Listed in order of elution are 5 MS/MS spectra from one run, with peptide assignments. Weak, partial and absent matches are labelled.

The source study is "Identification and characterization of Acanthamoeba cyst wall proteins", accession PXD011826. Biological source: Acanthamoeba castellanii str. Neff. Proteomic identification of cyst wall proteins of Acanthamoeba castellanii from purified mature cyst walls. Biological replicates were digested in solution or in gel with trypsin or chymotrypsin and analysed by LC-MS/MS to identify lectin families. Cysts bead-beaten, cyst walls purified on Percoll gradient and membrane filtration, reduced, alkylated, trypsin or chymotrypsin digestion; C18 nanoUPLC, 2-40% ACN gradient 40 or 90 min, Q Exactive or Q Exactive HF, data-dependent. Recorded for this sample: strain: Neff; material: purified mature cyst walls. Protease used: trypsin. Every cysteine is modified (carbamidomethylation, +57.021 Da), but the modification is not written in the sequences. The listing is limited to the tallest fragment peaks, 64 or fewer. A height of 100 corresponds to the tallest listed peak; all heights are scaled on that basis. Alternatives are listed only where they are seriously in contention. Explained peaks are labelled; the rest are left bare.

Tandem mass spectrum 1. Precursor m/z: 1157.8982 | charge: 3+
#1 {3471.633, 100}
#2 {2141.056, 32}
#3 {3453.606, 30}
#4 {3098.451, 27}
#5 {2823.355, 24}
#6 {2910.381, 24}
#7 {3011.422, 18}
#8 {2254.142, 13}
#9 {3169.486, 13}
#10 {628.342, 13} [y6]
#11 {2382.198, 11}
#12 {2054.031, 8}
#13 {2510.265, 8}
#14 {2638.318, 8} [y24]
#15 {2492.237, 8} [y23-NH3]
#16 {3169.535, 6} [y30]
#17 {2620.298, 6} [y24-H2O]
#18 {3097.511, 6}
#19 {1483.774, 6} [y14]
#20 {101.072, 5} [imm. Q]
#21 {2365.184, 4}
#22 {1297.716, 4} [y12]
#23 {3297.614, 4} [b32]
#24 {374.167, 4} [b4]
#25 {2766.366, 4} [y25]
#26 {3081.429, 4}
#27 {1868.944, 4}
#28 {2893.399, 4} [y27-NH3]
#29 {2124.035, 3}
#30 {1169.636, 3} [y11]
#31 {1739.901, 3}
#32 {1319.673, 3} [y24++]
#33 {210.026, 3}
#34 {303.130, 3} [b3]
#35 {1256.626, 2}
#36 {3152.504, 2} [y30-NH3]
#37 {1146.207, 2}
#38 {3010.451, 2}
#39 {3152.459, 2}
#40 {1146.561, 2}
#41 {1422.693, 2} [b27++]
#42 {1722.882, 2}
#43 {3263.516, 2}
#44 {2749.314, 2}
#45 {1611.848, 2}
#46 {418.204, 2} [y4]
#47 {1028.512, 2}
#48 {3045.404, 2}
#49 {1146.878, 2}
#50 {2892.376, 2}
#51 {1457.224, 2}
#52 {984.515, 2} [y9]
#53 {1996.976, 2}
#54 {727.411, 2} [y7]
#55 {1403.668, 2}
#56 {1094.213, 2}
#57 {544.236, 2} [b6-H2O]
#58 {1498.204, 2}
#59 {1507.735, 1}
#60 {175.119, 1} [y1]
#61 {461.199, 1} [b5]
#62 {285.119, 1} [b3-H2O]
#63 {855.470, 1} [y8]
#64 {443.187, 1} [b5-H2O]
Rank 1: SSQASTSGQEQQISGQE[Methyl]QLGEKGKEQVPIGGER
Confidence: 20%
Close rivals: SSQASTSGQE[Methyl]QQISGQEQLGEKGKEQVPIGGER (confidence 15%); something else (confidence 65%)
Too few site-determining ions to place the modification firmly.

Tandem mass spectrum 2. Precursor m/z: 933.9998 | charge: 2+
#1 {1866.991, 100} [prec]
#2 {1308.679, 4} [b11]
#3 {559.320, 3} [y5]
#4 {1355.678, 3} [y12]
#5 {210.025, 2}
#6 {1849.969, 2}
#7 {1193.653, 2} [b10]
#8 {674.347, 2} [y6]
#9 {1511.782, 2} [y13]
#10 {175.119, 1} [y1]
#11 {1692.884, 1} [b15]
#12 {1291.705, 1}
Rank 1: ILERPELLNDDAAIER
Confidence: 40%
Close rivals: something else (confidence 60%)

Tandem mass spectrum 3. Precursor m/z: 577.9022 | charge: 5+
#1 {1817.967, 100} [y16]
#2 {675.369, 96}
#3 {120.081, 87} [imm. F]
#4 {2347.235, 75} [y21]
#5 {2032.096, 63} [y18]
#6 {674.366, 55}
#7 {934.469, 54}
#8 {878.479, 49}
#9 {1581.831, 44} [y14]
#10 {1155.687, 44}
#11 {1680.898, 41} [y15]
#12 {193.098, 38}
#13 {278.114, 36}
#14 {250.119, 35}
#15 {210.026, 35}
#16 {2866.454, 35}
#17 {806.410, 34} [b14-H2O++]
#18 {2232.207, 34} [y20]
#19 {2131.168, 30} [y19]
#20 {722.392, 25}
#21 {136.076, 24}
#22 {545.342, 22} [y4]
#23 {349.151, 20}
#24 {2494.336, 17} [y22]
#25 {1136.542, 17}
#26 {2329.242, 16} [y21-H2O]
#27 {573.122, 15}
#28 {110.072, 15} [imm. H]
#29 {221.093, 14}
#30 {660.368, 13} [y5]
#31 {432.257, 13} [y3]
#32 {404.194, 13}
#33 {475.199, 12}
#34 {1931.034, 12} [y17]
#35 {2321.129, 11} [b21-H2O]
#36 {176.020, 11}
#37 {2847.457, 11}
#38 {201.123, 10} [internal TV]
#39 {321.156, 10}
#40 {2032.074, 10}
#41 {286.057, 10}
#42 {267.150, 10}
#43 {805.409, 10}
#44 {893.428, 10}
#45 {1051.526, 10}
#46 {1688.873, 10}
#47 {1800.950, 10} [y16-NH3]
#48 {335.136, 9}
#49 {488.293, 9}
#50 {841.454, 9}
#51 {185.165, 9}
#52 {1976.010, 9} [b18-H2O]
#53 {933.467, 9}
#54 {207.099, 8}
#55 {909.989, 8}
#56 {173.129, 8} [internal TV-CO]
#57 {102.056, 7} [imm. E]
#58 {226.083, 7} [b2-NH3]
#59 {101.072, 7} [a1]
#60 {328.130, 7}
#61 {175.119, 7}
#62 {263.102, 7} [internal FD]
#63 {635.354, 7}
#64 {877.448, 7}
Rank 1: QNFFDTVTLHVGNRPGPLTEDIERK isolated at M+2
Confidence: 98%
Molecular formula: C127H199N37O40
Explained intensity: 46%
Cleavages seen: 12 of 24
Organism: Acanthamoeba castellanii
Residues whose order the peaks leave open: Q1-F3, G12-E20, E23-K25

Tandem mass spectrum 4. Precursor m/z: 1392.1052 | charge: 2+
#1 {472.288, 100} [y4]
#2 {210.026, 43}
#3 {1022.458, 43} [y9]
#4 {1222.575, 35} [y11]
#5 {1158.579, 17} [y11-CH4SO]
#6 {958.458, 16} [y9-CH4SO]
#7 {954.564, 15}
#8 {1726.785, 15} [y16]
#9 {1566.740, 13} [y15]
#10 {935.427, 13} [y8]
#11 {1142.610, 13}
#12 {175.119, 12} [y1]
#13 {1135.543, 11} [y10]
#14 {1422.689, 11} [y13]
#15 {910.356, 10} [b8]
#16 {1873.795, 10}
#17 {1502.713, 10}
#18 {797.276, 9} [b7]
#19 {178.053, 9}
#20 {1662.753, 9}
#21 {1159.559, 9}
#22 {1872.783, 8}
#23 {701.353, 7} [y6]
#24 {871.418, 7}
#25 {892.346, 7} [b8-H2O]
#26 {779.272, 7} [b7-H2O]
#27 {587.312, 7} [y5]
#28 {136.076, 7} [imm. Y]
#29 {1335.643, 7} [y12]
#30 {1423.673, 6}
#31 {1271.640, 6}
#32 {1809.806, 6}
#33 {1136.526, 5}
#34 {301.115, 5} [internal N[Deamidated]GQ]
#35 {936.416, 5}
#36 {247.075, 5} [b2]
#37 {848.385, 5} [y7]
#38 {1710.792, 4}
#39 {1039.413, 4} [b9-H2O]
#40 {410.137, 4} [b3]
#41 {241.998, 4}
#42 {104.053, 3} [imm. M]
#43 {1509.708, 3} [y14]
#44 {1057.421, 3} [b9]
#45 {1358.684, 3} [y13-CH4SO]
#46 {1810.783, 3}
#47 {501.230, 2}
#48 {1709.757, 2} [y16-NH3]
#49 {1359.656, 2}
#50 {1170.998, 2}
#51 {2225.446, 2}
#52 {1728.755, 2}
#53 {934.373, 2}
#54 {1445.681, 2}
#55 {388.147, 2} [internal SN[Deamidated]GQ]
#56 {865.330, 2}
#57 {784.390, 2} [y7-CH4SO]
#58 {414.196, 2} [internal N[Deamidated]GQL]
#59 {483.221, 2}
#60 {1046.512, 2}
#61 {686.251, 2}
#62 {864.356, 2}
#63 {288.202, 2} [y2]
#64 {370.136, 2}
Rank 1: MDYSN[Deamidated]GQLFCGSSISLSSM[Oxidation]NDPSLR
Confidence: 85%
Close rivals: MDYSNGQ[Deamidated]LFCGSSISLSSM[Oxidation]NDPSLR (confidence 5%)
Too few site-determining ions to place the modification firmly.
Molecular formula: C114H179N31O44S3
Explained intensity: 66%
Cleavages seen: 19 of 24
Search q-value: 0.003
Organism: Acanthamoeba castellanii
Residues whose order the peaks leave open: M1-D2, S4-Q7, P22-S23

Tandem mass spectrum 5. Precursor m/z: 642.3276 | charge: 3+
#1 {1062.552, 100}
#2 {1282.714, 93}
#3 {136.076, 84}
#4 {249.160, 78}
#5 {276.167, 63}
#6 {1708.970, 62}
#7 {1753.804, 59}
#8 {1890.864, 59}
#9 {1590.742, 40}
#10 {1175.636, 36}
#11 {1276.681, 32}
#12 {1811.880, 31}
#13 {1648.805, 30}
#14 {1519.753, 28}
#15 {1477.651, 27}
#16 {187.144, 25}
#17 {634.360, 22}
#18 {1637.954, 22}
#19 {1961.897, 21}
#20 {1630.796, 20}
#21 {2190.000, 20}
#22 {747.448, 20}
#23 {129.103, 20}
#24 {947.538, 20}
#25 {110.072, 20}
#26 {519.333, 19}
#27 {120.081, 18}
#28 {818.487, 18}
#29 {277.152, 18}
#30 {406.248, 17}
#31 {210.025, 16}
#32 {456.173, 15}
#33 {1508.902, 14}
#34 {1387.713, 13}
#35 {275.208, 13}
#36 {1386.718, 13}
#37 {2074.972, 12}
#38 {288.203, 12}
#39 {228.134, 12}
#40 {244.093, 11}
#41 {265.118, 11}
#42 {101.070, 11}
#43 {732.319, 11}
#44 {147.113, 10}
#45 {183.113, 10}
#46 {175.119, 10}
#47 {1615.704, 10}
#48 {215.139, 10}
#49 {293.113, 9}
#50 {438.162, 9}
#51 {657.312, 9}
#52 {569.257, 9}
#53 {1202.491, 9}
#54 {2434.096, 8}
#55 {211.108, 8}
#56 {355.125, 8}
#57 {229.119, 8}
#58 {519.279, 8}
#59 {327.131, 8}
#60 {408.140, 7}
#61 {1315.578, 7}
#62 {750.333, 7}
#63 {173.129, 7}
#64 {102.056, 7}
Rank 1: no confident match